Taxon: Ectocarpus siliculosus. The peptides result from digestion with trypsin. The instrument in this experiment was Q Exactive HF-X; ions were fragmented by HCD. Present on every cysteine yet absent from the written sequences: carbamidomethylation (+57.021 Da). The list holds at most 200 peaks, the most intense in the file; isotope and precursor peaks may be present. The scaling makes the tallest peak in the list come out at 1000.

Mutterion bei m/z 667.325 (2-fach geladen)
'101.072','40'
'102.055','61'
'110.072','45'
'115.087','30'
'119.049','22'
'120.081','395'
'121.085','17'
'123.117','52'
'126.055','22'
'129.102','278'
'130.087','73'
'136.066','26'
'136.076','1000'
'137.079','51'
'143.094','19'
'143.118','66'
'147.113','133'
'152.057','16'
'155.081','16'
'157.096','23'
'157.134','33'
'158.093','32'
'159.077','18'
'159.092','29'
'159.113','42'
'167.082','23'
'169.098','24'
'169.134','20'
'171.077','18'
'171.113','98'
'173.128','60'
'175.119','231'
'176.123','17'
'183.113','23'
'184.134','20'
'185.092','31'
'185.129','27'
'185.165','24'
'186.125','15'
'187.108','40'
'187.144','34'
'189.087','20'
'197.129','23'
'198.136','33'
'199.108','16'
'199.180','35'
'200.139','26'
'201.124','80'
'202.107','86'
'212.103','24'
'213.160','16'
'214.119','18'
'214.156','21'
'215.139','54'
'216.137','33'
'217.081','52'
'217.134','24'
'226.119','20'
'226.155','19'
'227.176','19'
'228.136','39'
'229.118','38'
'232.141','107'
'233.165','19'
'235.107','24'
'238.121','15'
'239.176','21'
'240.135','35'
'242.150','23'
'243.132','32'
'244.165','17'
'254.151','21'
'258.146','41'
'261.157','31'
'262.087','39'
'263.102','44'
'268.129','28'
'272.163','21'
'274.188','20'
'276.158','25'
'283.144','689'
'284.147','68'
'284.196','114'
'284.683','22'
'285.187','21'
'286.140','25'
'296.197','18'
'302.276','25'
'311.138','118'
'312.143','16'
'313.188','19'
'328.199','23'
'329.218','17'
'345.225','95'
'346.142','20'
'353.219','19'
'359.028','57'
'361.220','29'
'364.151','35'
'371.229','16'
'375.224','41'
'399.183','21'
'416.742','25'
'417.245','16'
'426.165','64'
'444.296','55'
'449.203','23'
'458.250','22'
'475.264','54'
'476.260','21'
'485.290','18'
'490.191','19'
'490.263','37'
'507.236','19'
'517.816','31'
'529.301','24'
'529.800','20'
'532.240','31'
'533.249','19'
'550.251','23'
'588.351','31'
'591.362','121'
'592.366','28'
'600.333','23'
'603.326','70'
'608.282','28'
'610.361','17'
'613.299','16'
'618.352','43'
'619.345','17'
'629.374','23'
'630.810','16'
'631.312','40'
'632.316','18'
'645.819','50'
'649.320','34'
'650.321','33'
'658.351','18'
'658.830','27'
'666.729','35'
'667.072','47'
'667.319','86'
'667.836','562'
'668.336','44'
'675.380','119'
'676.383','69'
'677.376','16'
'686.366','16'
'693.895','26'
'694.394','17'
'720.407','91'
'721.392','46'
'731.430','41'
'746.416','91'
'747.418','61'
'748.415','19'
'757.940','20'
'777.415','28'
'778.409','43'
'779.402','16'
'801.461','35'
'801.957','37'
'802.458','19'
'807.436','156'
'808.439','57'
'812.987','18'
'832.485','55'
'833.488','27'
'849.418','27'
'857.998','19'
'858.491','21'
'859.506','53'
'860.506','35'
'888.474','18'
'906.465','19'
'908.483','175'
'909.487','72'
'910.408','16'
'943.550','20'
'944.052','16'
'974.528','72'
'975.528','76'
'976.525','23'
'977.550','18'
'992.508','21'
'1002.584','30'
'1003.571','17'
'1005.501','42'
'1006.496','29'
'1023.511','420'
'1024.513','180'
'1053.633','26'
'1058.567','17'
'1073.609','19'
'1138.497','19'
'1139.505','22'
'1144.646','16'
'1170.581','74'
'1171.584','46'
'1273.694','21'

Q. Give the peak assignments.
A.
102.055  E immonium
120.081  F immonium
121.085  F immonium isotope
136.076  Y immonium
137.079  Y immonium isotope
158.093  y1-NH3
171.077  int TS-H2O
175.119  y1
176.123  y1 isotope
185.165  int VL-CO
189.087  int TS
213.160  int VL
217.081  int DT
232.141  y2
235.107  int FD-CO
263.102  int FD
283.144  a2
284.147  a2 isotope
311.138  b2
312.143  b2 isotope
328.199  y3-NH3
345.225  y3
346.142  int FDT-H2O
364.151  int FDT
426.165  b3
444.296  y4
591.362  y5
592.366  y5 isotope
720.407  y6
807.436  y7
808.439  y7 isotope
908.483  y8
909.487  y8 isotope
1005.501  y9-H2O
1006.496  y9-H2O isotope
1023.511  y9
1024.513  y9 isotope
1170.581  y10
1171.584  y10 isotope

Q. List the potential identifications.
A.
1) YFDTSEFVLGR (0.99)
Likely co-fragmented peptide: LGLLSKLEAAGLTLKDVEK (3+), giving y1 147.113, b2 171.113, b3 284.196, y3 375.224, y6 731.430, y9 1002.584, b11 1053.633, y12 1273.694